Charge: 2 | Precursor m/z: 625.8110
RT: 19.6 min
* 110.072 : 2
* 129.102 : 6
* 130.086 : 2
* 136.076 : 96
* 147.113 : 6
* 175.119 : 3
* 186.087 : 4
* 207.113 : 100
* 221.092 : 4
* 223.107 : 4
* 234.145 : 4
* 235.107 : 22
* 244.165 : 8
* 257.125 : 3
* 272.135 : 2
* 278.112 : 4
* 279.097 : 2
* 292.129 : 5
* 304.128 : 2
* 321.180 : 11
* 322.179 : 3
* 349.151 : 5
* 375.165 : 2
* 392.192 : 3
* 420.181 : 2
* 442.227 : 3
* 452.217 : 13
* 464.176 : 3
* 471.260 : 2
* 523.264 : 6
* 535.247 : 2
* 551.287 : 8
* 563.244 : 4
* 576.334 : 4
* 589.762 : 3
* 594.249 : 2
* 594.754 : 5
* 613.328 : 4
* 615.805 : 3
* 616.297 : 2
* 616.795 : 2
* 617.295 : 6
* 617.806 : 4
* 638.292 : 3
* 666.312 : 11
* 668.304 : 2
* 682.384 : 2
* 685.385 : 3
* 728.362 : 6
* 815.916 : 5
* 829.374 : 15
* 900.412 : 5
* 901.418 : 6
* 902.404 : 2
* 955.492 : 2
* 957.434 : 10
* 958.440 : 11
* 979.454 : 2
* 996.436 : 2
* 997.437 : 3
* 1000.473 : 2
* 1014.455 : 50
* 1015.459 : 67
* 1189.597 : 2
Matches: no reliable match
Measured neutral mass: 1249.607 Da

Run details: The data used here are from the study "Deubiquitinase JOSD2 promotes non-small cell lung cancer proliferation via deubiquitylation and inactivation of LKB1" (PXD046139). Sample from Homo sapiens. Recorded for this sample: material: cell lysate affinity pull-down. Peptides were generated by digestion with trypsin. Tandem mass spectra were obtained on Q Exactive Plus by means of HCD fragmentation.